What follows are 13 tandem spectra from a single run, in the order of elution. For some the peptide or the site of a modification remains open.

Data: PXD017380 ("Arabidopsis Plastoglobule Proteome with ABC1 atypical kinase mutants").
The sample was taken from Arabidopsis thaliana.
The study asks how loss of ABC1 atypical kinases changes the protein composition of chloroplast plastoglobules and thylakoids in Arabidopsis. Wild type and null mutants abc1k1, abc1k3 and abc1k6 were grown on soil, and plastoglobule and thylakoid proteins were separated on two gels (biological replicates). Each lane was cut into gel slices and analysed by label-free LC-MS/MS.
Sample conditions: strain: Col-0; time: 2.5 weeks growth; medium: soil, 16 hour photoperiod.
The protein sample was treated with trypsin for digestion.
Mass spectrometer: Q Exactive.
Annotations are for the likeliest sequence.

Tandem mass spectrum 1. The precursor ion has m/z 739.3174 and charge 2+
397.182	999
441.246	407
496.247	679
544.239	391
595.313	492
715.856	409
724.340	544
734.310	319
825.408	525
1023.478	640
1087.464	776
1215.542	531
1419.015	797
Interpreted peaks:
y3	397.18
y4	496.25
y5	595.31
y6	724.34
y7	825.41
y9	1087.46
y9^2	544.24
y11	1215.54
y9-64	1023.48
Assignment: FDGADM[Oxidation]TEVVM[Dioxidation]SK
Probability correct: 0.85
Mods: oxidation on M6 and dioxidation on M11
Calculated mass: 1476.6112 Da
Precursor error: +6.1 ppm
Order taken from the database: F1-D2, G3-A4, D5-M6, M11-K13

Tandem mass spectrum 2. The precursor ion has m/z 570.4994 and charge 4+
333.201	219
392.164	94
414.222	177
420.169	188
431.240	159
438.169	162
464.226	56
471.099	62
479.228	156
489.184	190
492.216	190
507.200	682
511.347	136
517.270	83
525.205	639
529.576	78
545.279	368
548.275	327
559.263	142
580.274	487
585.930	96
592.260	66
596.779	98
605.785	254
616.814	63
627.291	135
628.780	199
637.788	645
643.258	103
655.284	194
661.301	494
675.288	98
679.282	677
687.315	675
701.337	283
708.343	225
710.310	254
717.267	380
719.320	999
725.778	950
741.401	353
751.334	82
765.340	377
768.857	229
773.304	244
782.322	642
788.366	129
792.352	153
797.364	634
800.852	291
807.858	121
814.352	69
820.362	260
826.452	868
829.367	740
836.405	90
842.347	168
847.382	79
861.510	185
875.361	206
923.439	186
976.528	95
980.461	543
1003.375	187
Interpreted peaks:
y8^2	580.27
y9^2	637.79
y10^2	719.32
y11^2	800.85
y12^2	829.37
b5	525.21
b7	679.28
b8	842.35
y5-18	765.34
y9-18^2	628.78
y10-18^2	710.31
y12-18^2	820.36
b4-18	420.17
b5-18	507.20
a8	814.35
Assignment: EHGNSPGYYDGRYW[Dioxidation]TMWK
Probability correct: 0.20
Runners-up: EHGNSPGYYDGRYWTM[Dioxidation]WK (0.15)
Localization is not certain.

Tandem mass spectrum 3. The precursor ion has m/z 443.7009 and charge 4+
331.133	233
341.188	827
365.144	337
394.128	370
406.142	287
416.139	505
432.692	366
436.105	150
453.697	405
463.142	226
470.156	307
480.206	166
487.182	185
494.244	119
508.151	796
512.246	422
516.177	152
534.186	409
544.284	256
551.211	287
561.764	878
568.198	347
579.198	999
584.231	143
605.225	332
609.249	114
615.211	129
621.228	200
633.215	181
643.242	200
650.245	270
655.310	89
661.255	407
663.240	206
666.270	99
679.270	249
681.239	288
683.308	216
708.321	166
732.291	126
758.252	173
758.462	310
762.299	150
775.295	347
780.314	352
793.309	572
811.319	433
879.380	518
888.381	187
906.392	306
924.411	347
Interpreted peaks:
y5	544.28
y7	811.32
y8	924.41
y9^2	512.25
y10^2	561.76
b3	394.13
b5	579.20
b6	650.25
y3-17	341.19
y6-17	655.31
y7-18	793.31
y8-18	906.39
y8-18^2	453.70
b6-17	633.22
b7-17	732.29
a5	551.21
VID[Cation:Al]Q internal	480.21
Assignment: YDDNAAVVIDQEGNPK with an aluminium ion in place of three protons (+23.958 Da) (unlocalised)
Probability correct: 0.40

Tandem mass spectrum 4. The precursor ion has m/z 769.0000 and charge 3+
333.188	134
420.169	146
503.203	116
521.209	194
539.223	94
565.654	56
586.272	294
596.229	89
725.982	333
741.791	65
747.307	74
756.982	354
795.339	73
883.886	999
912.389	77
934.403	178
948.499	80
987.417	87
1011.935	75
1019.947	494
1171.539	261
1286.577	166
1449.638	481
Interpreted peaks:
y2	333.19
y5	795.34
y8	1171.54
y8^2	586.27
y9	1286.58
y10	1449.64
y13^2	883.89
y14^2	934.40
y16^2	1019.95
y17^3	725.98
b5	539.22
b11^2	596.23
b4-18	420.17
b5-18	521.21
b13-17^2	747.31
Assignment: EHGNTPGYYDGRYWT[Formyl]M[Oxidation]WK
Probability correct: 0.45
Runners-up: EHGNTPGYYDGRYW[Oxidation]T[Formyl]MWK (0.30); EHGNTPGYYDGRYWT[Formyl]MW[Oxidation]K (0.05)
Localization is not certain.

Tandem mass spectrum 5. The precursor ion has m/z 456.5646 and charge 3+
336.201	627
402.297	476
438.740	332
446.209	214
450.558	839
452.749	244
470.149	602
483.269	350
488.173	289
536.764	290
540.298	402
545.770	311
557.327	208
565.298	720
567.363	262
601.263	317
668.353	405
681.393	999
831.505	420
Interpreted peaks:
y4	488.17
y5	601.26
b3	336.20
b4	483.27
b5	540.30
b6	668.35
b10^2	545.77
b10-18^2	536.76
parent-18^3	450.56
Assignment: HVVFGQVIEGMK, carrying an aluminium ion in place of three protons (+23.958 Da) at an undetermined site
Probability correct: 0.90

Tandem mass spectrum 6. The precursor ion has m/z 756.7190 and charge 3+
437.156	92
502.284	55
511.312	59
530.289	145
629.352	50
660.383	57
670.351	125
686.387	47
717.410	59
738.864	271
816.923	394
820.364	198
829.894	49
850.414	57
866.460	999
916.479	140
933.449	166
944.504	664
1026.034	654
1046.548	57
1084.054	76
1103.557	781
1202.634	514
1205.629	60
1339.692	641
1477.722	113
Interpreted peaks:
y6	820.36
y7	933.45
y8	1046.55
y9	1103.56
y10	1202.63
y11	1339.69
y11^2	670.35
y12^2	738.86
y14^2	816.92
y15^2	866.46
y17^2	944.50
y18^2	1026.03
Assignment: TDYGVVGVHHVGLLC[Carbamidomethyl]ENLER with an M+1 precursor
Probability correct: 0.99
Mods: carbamidomethylation on C15
Calculated mass: 2266.1165 Da
Order taken from the database: T1-D2, G4-V5, G7-V8, C15-R20

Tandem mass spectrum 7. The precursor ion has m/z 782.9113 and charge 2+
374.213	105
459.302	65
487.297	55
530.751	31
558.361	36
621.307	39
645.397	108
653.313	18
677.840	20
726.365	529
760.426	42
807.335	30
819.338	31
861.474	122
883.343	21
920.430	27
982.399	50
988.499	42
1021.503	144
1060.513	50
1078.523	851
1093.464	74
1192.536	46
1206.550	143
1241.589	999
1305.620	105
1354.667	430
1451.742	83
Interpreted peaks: none made
Assignment: not identified

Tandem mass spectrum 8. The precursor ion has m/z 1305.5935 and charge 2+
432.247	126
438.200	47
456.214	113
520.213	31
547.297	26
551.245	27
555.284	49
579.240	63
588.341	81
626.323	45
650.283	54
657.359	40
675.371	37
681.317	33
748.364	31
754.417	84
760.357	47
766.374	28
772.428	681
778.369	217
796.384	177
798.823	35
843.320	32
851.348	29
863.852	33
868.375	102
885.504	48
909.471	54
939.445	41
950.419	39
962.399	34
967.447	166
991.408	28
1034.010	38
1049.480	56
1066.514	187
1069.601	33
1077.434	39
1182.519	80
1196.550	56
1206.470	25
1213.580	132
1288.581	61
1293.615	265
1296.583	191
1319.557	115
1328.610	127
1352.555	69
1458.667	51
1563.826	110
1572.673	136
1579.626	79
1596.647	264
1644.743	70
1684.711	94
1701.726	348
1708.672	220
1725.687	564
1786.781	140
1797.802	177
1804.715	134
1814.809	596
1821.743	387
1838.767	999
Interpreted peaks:
y4	432.25
y6	588.34
y7	675.37
y8	772.43
y9	885.50
b5	520.21
b8	868.38
b9	967.45
b10	1066.51
b11	1213.58
b12	1328.61
b14	1596.65
b14^2	798.82
b15	1725.69
b16	1838.77
y7-18	657.36
y8-18	754.42
b8-17	851.35
b9-17	950.42
b10-17	1049.48
b11-17	1196.55
b14-17	1579.63
b15-17	1708.67
b16-17	1821.74
a9	939.45
parent-18^2	1296.58
PSGVD internal	456.21
PSGVDV internal	555.28
Assignment: NNAGYPHNVVFDEDEIPSGVDVAK plus an aluminium ion in place of three protons (+23.958 Da), site not determined
Probability correct: 0.90
Species: Arabidopsis thaliana

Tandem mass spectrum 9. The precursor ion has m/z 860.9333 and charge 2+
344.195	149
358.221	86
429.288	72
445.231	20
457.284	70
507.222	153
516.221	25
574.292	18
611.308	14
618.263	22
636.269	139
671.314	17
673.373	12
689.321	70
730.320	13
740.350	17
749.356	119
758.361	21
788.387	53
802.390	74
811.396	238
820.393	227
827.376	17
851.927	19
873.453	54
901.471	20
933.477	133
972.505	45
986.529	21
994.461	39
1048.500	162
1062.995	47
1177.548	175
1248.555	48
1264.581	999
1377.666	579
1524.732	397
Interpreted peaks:
y4	507.22
y5	636.27
y6	749.36
y7	820.39
y8	933.48
y9	1048.50
y10	1177.55
y11	1264.58
y12	1377.67
y13	1524.73
y14^2	811.40
b3	344.20
b4	457.28
b7	788.39
b8	901.47
b9	972.51
y5-18	618.26
y7-18	802.39
a4	429.29
parent-18^2	851.93
PFISE internal	574.29
PFISED internal	689.32
Assignment: VPFISEDIALEC[Carbamidomethyl]E[Methyl]GK
Probability correct: 0.80

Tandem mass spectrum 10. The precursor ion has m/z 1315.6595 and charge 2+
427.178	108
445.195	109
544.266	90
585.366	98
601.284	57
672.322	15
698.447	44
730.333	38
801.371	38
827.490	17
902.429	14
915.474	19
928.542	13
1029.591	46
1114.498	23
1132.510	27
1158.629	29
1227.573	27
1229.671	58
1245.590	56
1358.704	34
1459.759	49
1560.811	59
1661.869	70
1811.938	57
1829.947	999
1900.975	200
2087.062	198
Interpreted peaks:
y5	585.37
y6	698.45
y7	827.49
y8	928.54
y9	1029.59
y10	1158.63
y11	1229.67
y12	1358.70
y13	1459.76
y14	1560.81
y15	1661.87
y17	1829.95
y17^2	915.47
y18	1900.98
y20	2087.06
b4	445.20
b5	544.27
b6	601.28
b7	730.33
b8	801.37
y17-18	1811.94
b4-18	427.18
Assignment: [Acetyl]-ATTEVGEAPATTTEAETTELPEIVK
Probability correct: 0.85
Mods: acetylation on the N-terminus
Calculated mass: 2629.2858 Da
Precursor error: +7.1 ppm
Order taken from the database: A1-E4, P9-A10, P21-K25

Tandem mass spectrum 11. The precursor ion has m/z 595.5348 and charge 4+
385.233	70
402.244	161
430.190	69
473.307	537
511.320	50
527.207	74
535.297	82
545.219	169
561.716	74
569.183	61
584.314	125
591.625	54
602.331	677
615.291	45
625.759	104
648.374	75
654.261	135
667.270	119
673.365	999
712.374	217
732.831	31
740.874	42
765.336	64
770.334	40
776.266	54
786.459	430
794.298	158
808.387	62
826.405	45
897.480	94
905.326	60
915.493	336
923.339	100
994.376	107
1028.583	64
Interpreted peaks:
y3	402.24
y5	602.33
y6	673.37
y7	786.46
y8	915.49
y9	1028.58
b4	430.19
b5	569.18
b7	794.30
b8	923.34
b9	994.38
y5-18	584.31
y8-18	897.48
b8-18	905.33
Assignment: NSDIDPQEAQQTLEIAEANLR with an aluminium ion in place of three protons (+23.958 Da); the site is not settled
Probability correct: 0.90
Species: Arabidopsis thaliana

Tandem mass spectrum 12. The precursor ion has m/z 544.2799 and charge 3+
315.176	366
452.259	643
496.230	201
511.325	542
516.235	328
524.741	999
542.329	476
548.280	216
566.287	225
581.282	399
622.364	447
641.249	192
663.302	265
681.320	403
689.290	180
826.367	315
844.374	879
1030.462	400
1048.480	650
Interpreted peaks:
y5	542.33
y6	681.32
y7	844.37
y8^2	496.23
y9	1048.48
y9^2	524.74
y10^2	581.28
y6-18	663.30
y7-18	826.37
y9-18	1030.46
y9-17^2	516.24
b4-18	452.26
b6-18	622.36
Assignment: QIEVLGFYDPLQGK plus an aluminium ion in place of three protons (+23.958 Da), site not determined
Probability correct: 0.40

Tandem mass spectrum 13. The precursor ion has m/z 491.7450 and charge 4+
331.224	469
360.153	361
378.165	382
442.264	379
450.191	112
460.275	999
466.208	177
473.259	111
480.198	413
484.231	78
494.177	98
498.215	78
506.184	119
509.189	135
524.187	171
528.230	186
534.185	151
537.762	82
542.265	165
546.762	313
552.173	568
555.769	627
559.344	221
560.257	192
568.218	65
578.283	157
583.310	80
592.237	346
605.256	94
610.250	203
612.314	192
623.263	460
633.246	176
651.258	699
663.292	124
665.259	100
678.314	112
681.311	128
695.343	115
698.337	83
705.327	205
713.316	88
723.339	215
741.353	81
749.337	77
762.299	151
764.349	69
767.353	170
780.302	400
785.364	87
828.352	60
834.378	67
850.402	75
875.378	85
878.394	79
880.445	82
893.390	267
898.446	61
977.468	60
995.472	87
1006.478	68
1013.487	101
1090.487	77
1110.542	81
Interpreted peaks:
y4	460.28
y5	559.34
y6	698.34
y7	785.36
y8	898.45
y9	1013.49
y10	1110.54
y10^2	555.77
y11^2	612.31
b3	378.17
b5	578.28
b6	741.35
y4-18	442.26
y6-17	681.31
y7-18	767.35
y8-18	880.45
y9-18	995.47
y10-18^2	546.76
b3-18	360.15
b6-18	723.34
PDLSD[Cation:Al]V internal	651.26
Assignment: FETLSYLPDLSDVELAK and an aluminium ion in place of three protons (+23.958 Da), position not fixed by the fragments
Probability correct: 0.90